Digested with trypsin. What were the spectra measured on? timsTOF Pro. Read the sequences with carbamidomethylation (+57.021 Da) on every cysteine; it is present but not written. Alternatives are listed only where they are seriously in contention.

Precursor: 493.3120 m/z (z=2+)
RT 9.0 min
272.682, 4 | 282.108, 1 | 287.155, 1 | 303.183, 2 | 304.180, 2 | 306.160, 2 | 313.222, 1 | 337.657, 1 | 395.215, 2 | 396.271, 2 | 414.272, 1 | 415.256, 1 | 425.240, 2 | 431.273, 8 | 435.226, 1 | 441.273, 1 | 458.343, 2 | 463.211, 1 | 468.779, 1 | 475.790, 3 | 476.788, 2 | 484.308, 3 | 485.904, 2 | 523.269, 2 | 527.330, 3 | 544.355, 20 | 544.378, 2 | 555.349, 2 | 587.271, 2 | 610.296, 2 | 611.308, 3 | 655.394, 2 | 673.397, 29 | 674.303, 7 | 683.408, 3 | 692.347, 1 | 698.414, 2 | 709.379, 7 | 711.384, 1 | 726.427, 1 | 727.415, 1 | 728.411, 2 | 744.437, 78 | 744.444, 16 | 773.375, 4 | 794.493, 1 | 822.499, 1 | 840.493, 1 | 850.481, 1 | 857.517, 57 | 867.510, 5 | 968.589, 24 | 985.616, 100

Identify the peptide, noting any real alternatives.
KLAEIKQR - near certain

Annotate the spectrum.
985.62: prec
744.44: y6
857.52: y7
673.40: y5
544.36: y4
431.27: y3
272.68: y4++
527.33: y4-NH3
484.31: prec-H2O++
555.35: b5
425.24: b4-NH3
655.39: y5-H2O
303.18: y2
313.22: b3
840.49: y7-NH3
727.42: y6-NH3
726.43: y6-H2O